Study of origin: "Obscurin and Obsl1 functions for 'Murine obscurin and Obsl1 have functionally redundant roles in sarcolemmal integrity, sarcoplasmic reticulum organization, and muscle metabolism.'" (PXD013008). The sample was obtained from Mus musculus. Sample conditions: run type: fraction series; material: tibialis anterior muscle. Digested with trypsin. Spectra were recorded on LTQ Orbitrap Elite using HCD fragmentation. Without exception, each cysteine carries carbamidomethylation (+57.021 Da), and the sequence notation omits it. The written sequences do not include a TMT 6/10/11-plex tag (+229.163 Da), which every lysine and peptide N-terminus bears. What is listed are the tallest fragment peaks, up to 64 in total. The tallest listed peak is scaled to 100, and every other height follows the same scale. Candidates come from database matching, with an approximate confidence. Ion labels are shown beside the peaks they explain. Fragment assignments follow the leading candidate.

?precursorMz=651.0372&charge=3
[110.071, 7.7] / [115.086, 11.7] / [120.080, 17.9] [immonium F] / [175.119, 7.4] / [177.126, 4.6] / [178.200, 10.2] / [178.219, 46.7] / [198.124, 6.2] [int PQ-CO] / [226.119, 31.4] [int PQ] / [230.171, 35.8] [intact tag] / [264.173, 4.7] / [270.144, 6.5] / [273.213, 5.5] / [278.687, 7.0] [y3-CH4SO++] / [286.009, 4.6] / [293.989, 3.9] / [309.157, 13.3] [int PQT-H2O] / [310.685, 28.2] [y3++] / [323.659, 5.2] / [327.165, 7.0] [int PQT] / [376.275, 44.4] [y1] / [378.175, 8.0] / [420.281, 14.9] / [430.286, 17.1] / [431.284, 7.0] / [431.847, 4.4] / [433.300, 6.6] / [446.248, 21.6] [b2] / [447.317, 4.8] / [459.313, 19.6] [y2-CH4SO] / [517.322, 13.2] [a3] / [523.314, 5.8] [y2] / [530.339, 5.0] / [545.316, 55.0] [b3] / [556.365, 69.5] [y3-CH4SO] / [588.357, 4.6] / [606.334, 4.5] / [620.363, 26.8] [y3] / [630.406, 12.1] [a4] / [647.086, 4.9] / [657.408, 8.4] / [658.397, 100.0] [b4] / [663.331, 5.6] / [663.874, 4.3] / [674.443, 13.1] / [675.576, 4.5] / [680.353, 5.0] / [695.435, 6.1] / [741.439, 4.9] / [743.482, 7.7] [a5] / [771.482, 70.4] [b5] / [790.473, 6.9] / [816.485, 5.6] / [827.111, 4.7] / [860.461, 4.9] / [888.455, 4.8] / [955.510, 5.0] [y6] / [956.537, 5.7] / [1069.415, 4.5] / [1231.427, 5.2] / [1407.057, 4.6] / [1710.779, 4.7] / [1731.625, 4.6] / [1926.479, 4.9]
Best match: DTVLLPQTSFPM[Oxidation]K
Confidence: 99%
Could also be: none close
Molecular formula: C83[13C]8H149N17[15N]2O25S
Calculated mass: 1950.0902 Da
Intensity explained: 66%
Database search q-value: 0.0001
Protein match: Isoleucine--tRNA ligase, mitochondrial (Iars2, Q8BIJ6)
Residues: 62-74
Taxon: Mus musculus
Measured neutral mass: 1950.090 Da
Order not fixed by the main ion series: D1-T2, P6-Q7, T8-F10